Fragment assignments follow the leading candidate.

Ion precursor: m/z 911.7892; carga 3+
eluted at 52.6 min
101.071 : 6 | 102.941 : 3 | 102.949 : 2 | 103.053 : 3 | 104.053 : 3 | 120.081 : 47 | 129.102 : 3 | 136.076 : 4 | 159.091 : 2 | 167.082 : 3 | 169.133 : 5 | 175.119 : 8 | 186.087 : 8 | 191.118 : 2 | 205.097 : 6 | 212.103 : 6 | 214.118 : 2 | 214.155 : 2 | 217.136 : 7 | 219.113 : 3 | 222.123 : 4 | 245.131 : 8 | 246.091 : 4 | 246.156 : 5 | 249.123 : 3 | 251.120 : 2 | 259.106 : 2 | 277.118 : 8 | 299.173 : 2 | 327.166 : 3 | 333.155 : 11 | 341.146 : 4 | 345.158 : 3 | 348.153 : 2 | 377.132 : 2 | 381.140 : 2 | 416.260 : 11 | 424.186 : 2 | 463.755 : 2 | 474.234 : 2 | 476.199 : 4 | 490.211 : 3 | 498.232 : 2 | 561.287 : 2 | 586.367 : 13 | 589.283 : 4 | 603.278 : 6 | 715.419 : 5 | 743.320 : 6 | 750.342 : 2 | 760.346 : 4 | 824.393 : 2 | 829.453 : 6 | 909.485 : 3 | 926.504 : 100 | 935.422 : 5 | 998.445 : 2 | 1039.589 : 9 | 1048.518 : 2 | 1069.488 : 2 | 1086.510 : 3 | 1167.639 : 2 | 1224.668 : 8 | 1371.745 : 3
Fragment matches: 101.07: Q immonium, 104.05: M immonium, 120.08: F immonium, 175.12: y1, 186.09: internal GQ, 191.12: internal AF-CO, 205.10: internal FG, 212.10: internal NP, 214.12: internal NV, 217.14: a2, 219.11: internal AF, 245.13: b2, 246.09: internal MN, 246.16: y2, 249.12: internal FE-CO, 259.11: internal FE-H2O, 277.12: internal FE, 299.17: internal GQI, 327.17: internal PSAA, 333.16: internal FGQ, 341.15: internal PNE, 345.16: internal MNV, 348.15: internal AFE, 377.13: internal MMN, 416.26: y4, 424.19: internal FEF, 463.76: y9(2+), 474.23: internal PSAAF, 476.20: internal MMNV, 490.21: b4, 561.29: a5, 586.37: y6, 589.28: b5, 603.28: internal PSAAFE, 743.32: b7-NH3, 760.35: b7, 829.45: y8, 909.49: y9-NH3, 926.50: y9, 998.45: b10-NH3, 1039.59: y10, 1069.49: b11-NH3, 1086.51: b11, 1167.64: y11, 1224.67: y12, 1371.75: y13
Best hit: IMMNVGNPSAAFEFGQIPNEGIGLAR
Confidence: 0.99
Molecular formula: C120H189N33O36S2
Monoisotopic mass: 2732.3414 Da
Error: +1.6 ppm
Intensity explained: 87%
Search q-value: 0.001
Neutral mass: 2732.346 Da
Order taken from the database: I1-M2, M3-N4, G6-N7, P8-A11, F12-E13, N19-E20, G21-I22, G23-L24

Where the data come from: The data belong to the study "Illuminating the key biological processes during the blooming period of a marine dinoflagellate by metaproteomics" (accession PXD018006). The sample analysed here came from Prorocentrum donghaiense. Sample conditions: material: cells (field phytoplankton); setting: coastal sea, dinoflagellate bloom area; extract: tryptic peptides, high-pH reversed-phase fraction. Cleaved with trypsin. Instrument and fragmentation method: Q Exactive HF, HCD.